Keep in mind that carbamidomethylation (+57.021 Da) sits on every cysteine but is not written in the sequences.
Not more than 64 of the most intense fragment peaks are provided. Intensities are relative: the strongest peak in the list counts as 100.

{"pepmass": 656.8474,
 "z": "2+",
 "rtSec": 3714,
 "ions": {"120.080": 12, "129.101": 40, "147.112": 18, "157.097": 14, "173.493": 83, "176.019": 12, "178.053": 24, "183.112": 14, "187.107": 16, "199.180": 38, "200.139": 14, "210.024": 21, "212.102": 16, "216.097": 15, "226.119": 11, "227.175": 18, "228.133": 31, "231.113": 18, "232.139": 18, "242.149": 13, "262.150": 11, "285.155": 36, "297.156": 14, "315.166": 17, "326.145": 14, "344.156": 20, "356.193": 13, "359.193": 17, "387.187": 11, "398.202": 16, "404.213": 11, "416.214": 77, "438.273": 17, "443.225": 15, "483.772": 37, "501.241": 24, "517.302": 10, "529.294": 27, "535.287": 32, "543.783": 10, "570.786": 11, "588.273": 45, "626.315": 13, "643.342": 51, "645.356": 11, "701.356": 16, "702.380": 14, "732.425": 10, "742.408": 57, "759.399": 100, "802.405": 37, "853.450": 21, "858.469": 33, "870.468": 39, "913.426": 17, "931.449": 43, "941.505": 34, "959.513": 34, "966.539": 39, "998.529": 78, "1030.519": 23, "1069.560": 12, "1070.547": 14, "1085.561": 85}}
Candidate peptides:
1) AGVSGAQVNLGPDK | 99%
Mods: none; Elemental formula: C55H93N17O20; Bonds covered: 10 of 13; From protein: RILP-like protein 2 (Rilpl2, Q99LE1); Position in protein: 96-109; Species: Mus musculus; Precursor neutral mass: 1311.680 Da; Stretches of unproven order: A1-V3, P12-D13
Peak assignments:
y1	147.112
y3	359.193
y4	416.214
y5	529.294
y6	643.342
y7	742.408
y8	870.468
y9	941.505
y10	998.529
y11	1085.561
b3	228.133
b4	315.166
b6	443.225
y1-H2O	129.101
y4-H2O	398.202
y6-NH3	626.315
y8-NH3	853.450
b4-H2O	297.156
a3	200.139
SGA internal	216.097
SGAQ internal	344.156
GAQV internal	356.193
Probably mixed in: GVQVETISPGDGR (2+), giving b2 157.097, y2 232.139, b3 285.155, y5 501.241, y6 588.273, y7 701.356, y8 802.405, y9 931.449, y10 1030.519

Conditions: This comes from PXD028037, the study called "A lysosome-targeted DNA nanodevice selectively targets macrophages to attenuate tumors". The sample analysed here came from Mus musculus. The proteins underwent trypsin digestion. Instrument: Orbitrap Fusion Lumos, HCD.